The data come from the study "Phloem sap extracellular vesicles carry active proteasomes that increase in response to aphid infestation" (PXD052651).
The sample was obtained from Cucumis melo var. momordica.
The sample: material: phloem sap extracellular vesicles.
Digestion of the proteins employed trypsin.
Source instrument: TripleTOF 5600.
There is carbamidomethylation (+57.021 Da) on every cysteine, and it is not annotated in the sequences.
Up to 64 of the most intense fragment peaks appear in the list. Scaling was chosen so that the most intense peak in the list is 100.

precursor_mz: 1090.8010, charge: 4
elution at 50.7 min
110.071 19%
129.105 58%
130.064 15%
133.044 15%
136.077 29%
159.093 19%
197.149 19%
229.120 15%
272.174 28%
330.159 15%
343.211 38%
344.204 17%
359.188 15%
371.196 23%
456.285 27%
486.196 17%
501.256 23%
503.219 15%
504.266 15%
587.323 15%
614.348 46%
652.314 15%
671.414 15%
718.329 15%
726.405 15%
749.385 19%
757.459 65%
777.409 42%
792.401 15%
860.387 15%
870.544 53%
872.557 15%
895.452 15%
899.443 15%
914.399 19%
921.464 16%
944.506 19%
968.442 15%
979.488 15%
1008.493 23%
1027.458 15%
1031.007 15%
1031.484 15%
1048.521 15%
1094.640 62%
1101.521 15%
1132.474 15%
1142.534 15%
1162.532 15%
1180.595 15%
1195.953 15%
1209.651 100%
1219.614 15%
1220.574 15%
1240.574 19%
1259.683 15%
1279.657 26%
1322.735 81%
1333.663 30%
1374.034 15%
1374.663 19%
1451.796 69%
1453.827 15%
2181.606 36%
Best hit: LKDSGLYGSSPIDYGHIEQWIDFSSLEIDSHISTILAPR (prob. 90%)
Modified residues: none; Share of listed intensity explained: 53%; Backbone bonds with an ion: 16 of 38; Stretches of unproven order: L1-L6, G8-S9, P11-D13, Y14-Q19, W20-I21, D22-L26, S30-H31, S33-I35, P38-R39
Assigned peaks: 110.071 -> H immonium, 136.077 -> Y immonium, 159.093 -> W immonium, 229.120 -> int. ID, 272.174 -> y2, 343.211 -> y3, 371.196 -> int. IEQ, 456.285 -> y4, 614.348 -> b6, 726.405 -> y13(2+), 757.459 -> y7, 777.409 -> b7, 870.544 -> y8, 921.464 -> b9, 1008.493 -> b10, 1031.007 -> b19(2+), 1094.640 -> y10, 1180.595 -> b21(2+), 1209.651 -> y11, 1322.735 -> y12, 1333.663 -> b13, 1451.796 -> y13